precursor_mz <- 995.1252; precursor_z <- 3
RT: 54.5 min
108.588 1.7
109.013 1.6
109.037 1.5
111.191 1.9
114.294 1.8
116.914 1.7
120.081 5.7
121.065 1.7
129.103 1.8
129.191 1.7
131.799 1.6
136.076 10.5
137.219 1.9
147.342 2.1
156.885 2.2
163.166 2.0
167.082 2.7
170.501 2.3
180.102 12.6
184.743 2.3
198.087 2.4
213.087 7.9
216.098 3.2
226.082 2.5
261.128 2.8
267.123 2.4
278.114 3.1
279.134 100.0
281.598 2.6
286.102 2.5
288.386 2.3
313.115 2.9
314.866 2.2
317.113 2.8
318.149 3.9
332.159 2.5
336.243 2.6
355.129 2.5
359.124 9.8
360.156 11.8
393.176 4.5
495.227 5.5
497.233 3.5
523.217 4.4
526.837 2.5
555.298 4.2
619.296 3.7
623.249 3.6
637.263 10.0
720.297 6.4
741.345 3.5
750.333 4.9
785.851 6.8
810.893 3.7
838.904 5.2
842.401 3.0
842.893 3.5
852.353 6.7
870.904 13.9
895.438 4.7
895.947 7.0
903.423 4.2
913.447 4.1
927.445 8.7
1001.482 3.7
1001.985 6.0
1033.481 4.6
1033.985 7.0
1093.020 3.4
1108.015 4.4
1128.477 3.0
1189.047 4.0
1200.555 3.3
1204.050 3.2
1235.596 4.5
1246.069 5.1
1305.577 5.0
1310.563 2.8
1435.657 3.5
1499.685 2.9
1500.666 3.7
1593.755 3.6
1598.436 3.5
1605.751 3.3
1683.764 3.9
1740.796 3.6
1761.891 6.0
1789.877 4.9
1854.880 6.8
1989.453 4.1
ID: LM[Oxidation]GMGIFC[Carbamidomethyl]HELGHALGLPDFYNTNPY (prob. 0.95)
PTMs: oxidation on M2 and carbamidomethylation on C8
Calculated mass: 2982.3503 Da
Precursor error: +1.2 ppm
Share of listed intensity explained: 53%
Bond coverage: 13 of 25
Termini: one end was not made by the enzyme
Assignments: 120.081 (F immonium), 136.076 (Y immonium), 198.087 (int(NT-H2O)), 213.087 (int(PD)), 216.098 (int(NT)), 261.128 (b2), 278.114 (int(YN)), 279.134 (y2), 318.149 (b3), 360.156 (int(PDF)), 393.176 (y3), 523.217 (b9-H2O++), 555.298 (b6-CH4SO), 619.296 (b6), 637.263 (int(PDFYN)), 750.333 (b13++), 785.851 (b14++), 842.401 (b15++), 870.904 (b16++), 927.445 (b17++), 1033.481 (b19++), 1033.985 (b19++ isotope), 1305.577 (b11), 1435.657 (y25++), 1499.685 (b13), 1683.764 (b15), 1740.796 (b16), 1789.877 (b17-CH4SO)

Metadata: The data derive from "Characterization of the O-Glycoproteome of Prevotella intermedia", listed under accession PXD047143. Sample species: Prevotella intermedia ATCC 25611 = DSM 20706. Recorded for this sample: strain: ATCC 25611. The protein sample was treated with trypsin for digestion. Source instrument: Orbitrap Fusion Lumos.